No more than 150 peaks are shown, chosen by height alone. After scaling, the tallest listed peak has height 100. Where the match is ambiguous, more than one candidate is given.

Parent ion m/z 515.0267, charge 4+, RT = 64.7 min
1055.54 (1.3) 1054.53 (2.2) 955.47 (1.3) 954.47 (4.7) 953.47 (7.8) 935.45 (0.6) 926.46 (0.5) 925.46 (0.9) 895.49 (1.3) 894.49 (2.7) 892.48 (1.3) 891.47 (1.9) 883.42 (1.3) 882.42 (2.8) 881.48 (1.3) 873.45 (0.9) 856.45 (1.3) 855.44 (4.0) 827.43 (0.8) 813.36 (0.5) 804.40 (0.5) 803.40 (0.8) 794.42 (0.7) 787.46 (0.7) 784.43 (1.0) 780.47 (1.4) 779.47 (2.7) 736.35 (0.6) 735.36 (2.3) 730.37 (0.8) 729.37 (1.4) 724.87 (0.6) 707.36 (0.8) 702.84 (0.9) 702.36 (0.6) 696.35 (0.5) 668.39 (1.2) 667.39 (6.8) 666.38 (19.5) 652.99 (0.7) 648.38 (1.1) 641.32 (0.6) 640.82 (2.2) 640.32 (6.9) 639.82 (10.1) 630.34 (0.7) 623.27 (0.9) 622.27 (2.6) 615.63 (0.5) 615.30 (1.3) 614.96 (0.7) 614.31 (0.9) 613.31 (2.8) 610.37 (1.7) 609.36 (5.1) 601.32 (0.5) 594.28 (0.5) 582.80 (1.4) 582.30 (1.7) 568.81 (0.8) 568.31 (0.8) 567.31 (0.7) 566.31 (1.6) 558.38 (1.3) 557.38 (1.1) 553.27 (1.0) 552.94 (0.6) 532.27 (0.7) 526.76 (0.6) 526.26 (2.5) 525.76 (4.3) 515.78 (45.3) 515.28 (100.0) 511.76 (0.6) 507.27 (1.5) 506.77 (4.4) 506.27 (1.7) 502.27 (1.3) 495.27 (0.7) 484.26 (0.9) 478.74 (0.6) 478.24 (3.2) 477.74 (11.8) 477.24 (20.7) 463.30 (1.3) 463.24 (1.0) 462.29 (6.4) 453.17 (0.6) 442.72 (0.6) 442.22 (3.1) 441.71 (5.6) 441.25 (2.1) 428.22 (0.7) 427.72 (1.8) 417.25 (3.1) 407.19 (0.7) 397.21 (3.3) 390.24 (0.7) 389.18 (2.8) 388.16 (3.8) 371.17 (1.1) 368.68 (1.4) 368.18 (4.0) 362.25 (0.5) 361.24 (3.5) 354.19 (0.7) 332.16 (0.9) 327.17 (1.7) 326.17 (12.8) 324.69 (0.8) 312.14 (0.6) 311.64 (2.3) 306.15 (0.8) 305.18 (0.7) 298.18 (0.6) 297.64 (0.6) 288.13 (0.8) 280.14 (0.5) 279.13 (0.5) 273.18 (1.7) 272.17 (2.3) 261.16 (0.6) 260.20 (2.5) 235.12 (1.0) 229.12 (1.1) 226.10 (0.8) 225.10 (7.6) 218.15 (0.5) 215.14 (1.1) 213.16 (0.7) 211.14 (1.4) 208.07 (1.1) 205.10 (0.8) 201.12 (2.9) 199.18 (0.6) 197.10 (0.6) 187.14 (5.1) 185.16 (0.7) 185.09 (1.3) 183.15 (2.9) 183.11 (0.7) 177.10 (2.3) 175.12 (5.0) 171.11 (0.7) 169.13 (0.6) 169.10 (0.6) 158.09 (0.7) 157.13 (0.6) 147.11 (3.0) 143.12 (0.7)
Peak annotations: 147.11 is y1 +K, 260.20 is y2 +L, 361.24 is y3 +T, 462.29 is y4 +T, 609.36 is y5 +F, 305.18 is y5++, 666.38 is y6 +G, 779.47 is y7 +L, 390.24 is y7++, 894.49 is y8 +D, 225.10 is b2 +SH, 388.16 is b3 +Y, 622.27 is b5 +PH, 311.64 is b5++, 735.36 is b6 +L, 368.18 is b6++, 882.42 is b7 +F, 441.71 is b7++, 953.47 is b8 +A, 477.24 is b8++, 525.76 is b9++ +P, 582.30 is b10++ +L, 639.82 is b11++ +D, 724.87 is b13++ +LG, 648.38 is y6-H2O, 324.69 is y6-H2O++, 935.45 is b8-H2O, 197.10 is a2, 594.28 is a5, 707.36 is a6, 925.46 is a8, 143.12 is internal-LG-CO, 169.10 is internal-AP, 171.11 is internal-LG, 177.10 is internal-GF-CO, 183.15 is internal-PL-CO, 187.14 is internal-TL-CO, 201.12 is internal-LD-CO, 205.10 is internal-GF, 211.14 is internal-PL, 215.14 is internal-TL, 229.12 is internal-LD, 235.12 is internal-PH, 261.16 is internal-LF, 288.13 is internal-GFT-H2O, 306.15 is internal-GFT, 326.17 is internal-PLD, 397.21 is internal-APLD, 407.19 is internal-GFTT, 495.27 is internal-PHLF, 566.31 is internal-PHLFA, 226.10 is b2 13C, 312.14 is b5++ 13C, 327.17 is internal-PLD 13C, 362.25 is y3 13C, 368.68 is b6++ 13C, 442.22 is b7++ 13C, 442.72 is b7++ 13C2, 463.30 is y4 13C, 477.74 is b8++ 13C, 478.24 is b8++ 13C2, 478.74 is b8++ 13C3, 526.26 is b9++ 13C, 526.76 is b9++ 13C2, 567.31 is internal-PHLFA 13C, 582.80 is b10++ 13C, 610.37 is y5 13C, 623.27 is b5 13C, 640.32 is b11++ 13C, 640.82 is b11++ 13C2, 641.32 is b11++ 13C3, 667.39 is y6 13C, 668.39 is y6 13C2, 736.35 is b6 13C, 780.47 is y7 13C, 883.42 is b7 13C, 895.49 is y8 13C, 926.46 is a8 13C, 954.47 is b8 13C, 955.47 is b8 13C2
Proposed sequence: SHYPHLFAPLDLGFTTLK (confidence 99%)
Chemical formula: C99H145N23O25; Calculated mass: 2056.0782 Da; Precursor mass error: -0.2 ppm; Intensity explained: 51%; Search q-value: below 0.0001; Residues whose order the peaks leave open: S1-H2, P4-H5

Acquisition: Material from Photorhabdus laumondii was analysed. Protease used: trypsin. Spectrometer: Q Exactive.